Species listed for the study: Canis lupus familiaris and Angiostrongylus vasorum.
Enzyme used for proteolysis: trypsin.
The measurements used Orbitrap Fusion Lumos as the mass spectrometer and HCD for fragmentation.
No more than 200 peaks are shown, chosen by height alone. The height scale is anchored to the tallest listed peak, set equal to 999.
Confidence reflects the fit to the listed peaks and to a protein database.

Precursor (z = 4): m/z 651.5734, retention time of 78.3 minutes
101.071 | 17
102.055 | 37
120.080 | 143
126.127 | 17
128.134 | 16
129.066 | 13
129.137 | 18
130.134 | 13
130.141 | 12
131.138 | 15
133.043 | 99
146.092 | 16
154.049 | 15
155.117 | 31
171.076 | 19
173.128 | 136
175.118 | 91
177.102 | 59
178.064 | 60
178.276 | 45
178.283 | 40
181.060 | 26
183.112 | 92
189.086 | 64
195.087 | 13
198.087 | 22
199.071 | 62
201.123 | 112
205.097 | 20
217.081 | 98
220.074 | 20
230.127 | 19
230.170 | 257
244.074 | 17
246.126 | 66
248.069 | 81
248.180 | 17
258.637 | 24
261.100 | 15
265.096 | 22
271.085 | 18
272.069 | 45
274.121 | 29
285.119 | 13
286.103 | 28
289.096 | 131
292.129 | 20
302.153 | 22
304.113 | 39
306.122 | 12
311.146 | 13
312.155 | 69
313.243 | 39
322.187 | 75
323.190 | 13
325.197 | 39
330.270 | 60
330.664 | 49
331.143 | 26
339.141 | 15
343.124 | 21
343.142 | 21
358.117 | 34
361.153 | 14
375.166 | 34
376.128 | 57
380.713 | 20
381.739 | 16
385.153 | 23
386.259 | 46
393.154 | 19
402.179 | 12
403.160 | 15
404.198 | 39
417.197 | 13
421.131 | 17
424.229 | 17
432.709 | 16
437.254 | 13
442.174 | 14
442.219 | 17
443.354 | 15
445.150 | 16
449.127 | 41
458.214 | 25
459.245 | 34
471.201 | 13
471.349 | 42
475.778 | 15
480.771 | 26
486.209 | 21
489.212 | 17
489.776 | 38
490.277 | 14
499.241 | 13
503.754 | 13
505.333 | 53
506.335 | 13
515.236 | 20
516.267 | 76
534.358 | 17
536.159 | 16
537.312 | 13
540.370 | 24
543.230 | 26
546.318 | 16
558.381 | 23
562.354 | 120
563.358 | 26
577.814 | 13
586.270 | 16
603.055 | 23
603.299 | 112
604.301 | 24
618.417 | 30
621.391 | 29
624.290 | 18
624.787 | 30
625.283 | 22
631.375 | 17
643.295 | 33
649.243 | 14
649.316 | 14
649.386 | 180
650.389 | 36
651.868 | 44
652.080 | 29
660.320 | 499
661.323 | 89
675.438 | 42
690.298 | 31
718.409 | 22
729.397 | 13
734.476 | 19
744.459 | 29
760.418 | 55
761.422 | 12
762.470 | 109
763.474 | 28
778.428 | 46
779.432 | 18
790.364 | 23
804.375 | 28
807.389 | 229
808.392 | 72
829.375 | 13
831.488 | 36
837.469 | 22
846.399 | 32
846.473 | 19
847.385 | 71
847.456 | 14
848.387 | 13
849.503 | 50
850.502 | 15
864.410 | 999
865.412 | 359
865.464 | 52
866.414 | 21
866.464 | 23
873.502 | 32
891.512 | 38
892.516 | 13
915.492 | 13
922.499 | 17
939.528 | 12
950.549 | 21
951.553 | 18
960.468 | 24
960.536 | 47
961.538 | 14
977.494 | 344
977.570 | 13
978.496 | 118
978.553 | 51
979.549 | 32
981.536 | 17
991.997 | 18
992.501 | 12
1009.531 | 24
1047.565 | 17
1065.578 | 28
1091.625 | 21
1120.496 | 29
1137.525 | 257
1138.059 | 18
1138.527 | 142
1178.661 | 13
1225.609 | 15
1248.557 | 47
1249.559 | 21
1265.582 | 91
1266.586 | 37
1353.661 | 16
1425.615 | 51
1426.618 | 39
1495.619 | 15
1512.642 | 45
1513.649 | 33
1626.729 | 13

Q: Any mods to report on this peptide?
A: Yes (a TMT 6/10/11-plex tag on K7, carbamidomethylation on C10 and carbamidomethylation on C12).

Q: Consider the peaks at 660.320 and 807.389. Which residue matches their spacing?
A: Subtraction gives 147.069, which matches the residue mass of phenylalanine (F) (147.068).

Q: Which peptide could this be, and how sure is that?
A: LSESGFK(tmt)LSC(cam)QC(cam)LGFGSGHFR
Certainty: 99%

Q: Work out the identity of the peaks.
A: [(101.071, "imm(Q)"), (102.055, "imm(E)"), (120.080, "imm(F)"), (126.127, "tag reporter"), (128.134, "tag reporter"), (129.137, "tag reporter"), (130.134, "tag reporter"), (130.141, "tag reporter"), (131.138, "tag reporter"), (133.043, "imm(C(cam))"), (173.128, "a2"), (175.118, "y1"), (177.102, "int GF-CO"), (183.112, "b2-H2O"), (189.086, "int SE-CO"), (195.087, "int GH"), (199.071, "int SE-H2O"), (201.123, "b2"), (205.097, "int GF"), (217.081, "int SE"), (220.074, "int SC(cam)-CO"), (230.127, "y3++"), (230.170, "intact tag"), (246.126, "int C(cam)L-CO"), (248.069, "int SC(cam)"), (258.637, "y4++"), (261.100, "int C(cam)Q-CO"), (274.121, "int C(cam)L"), (286.103, "int SES-H2O"), (289.096, "int C(cam)Q"), (292.129, "int SGF"), (302.153, "y5++"), (304.113, "int SES"), (312.155, "b3-H2O"), (322.187, "y2"), (323.190, "y2 13C"), (330.664, "y6++"), (331.143, "int C(cam)LG"), (339.141, "int GSGH"), (343.142, "int LSC(cam)-H2O"), (358.117, "int SC(cam)Q-H2O"), (361.153, "int LSC(cam)"), (376.128, "int SC(cam)Q"), (402.179, "int QC(cam)L"), (404.198, "y7++"), (417.197, "b4"), (432.709, "y8++"), (442.219, "y3-NH3"), (443.354, "int K(tmt)L-CO"), (449.127, "int C(cam)QC(cam)"), (459.245, "y3"), (471.349, "int K(tmt)L"), (480.771, "b7-H2O++"), (489.212, "int LSC(cam)Q"), (489.776, "b7++"), (490.277, "b7++ 13C"), (499.241, "y4-NH3"), (505.333, "int FK(tmt)"), (506.335, "int FK(tmt) 13C"), (516.267, "y4"), (536.159, "int SC(cam)QC(cam)"), (537.312, "b8-H2O++"), (540.370, "int K(tmt)LS-H2O"), (546.318, "b8++"), (558.381, "int K(tmt)LS"), (562.354, "int GFK(tmt)"), (563.358, "int GFK(tmt) 13C"), (586.270, "y5-NH3"), (603.299, "y5"), (604.301, "y5 13C"), (618.417, "int FK(tmt)L"), (624.290, "y11-H2O++"), (624.787, "y11-NH3++"), (625.283, "y11-NH3++ 13C"), (643.295, "y6-NH3"), (649.386, "int SGFK(tmt)"), (650.389, "int SGFK(tmt) 13C"), (660.320, "y6"), (661.323, "y6 13C"), (675.438, "int GFK(tmt)L"), (718.409, "int K(tmt)LSC(cam)"), (790.364, "y7-NH3"), (807.389, "y7"), (808.392, "y7 13C"), (846.399, "y8-H2O"), (847.385, "y8-NH3"), (848.387, "y8-NH3 13C"), (864.410, "y8"), (865.412, "y8 13C"), (866.414, "y8 13C2"), (950.549, "a7"), (951.553, "a7 13C"), (960.468, "y9-NH3"), (960.536, "b7-H2O"), (961.538, "b7-H2O 13C"), (977.494, "y9"), (978.496, "y9 13C"), (978.553, "b7"), (979.549, "b7 13C"), (991.997, "y15++"), (992.501, "y15++ 13C"), (1091.625, "b8"), (1120.496, "y10-NH3"), (1137.525, "y10"), (1138.527, "y10 13C"), (1178.661, "b9"), (1248.557, "y11-NH3"), (1249.559, "y11-NH3 13C"), (1265.582, "y11"), (1266.586, "y11 13C"), (1425.615, "y12"), (1426.618, "y12 13C"), (1495.619, "y13-NH3"), (1512.642, "y13"), (1513.649, "y13 13C")]

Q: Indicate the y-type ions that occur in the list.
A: y1, y2, y3, y4, y5, y6, y7, y8, y9, y10, y11, y12, y13 and y15.

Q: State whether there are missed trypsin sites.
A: Yes, 1; the enzyme did not cut after K7.